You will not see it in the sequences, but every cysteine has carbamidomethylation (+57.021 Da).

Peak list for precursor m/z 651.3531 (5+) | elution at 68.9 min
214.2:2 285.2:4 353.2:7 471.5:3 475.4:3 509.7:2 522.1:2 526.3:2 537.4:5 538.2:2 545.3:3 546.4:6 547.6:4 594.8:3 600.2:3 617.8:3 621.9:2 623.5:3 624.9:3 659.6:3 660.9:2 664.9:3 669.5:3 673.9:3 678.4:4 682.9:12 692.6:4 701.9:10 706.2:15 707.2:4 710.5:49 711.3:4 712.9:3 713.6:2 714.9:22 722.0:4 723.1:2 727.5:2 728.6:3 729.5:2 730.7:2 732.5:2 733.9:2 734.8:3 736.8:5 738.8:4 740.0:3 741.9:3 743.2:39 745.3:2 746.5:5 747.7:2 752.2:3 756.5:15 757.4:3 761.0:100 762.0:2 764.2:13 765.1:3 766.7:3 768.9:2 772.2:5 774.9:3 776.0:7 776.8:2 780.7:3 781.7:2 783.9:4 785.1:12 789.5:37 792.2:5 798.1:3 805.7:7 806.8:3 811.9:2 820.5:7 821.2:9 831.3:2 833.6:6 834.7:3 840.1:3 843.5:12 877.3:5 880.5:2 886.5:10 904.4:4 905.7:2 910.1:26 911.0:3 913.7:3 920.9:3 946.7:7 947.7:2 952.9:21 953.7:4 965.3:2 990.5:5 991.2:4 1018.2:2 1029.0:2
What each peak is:
y5 475.4
y6 546.4
y8 746.5
y9 833.6
y15++ 764.2
y24+++ 843.5
y26+++ 910.1
y27+++ 952.9
b2 214.2
b3 285.2
b5 526.3
y25+++ or y10-H2O 886.5
y9 isotope 834.7
Sequence: VNALQAELTEKESSLIDLKEHASSLASAGLK (confidence 99%)
PTMs: none
Precursor mass error: +1.3 ppm
Explained intensity: 17%
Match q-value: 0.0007

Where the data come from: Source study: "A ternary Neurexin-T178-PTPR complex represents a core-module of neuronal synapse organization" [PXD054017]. Species in the dataset: Mus musculus and Rattus norvegicus. Recorded for this sample: material: brain membrane fraction; treatment: affinity purification with anti-RTN4R; method: Orbitrap Elite, CID top10. Digestion was done with trypsin. Fragments were measured at unit resolution, so match them within 0.5 m/z.